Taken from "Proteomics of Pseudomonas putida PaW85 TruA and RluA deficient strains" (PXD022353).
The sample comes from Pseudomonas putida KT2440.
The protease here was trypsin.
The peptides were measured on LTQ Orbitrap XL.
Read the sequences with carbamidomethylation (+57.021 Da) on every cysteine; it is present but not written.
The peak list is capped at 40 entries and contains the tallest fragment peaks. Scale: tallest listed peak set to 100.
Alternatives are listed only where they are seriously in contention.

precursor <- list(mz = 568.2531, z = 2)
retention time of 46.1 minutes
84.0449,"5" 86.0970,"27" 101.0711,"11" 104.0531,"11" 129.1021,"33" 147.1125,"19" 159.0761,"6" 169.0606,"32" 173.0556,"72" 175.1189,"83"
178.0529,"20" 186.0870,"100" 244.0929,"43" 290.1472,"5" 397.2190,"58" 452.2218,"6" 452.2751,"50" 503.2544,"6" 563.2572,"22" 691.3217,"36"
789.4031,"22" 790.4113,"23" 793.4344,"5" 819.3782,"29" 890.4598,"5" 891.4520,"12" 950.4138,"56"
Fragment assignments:
84.0449 → Imm-Q-NH3
86.0970 → Imm-L/I
101.0711 → Imm-Q
104.0531 → Imm-M
169.0606 → b2-NH3
175.1189 → y1
186.0870 → b2
290.1472 → y2
563.2572 → y4
691.3217 → y5
819.3782 → y6
950.4138 → y7
Candidate sequences:
  GQMQQCIDR | 99%
PTMs: only the fixed ones
Matched intensity: 52%
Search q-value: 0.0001
Organism: Pseudomonas putida
Order not shown by the fragments: G1-Q2, C6-I7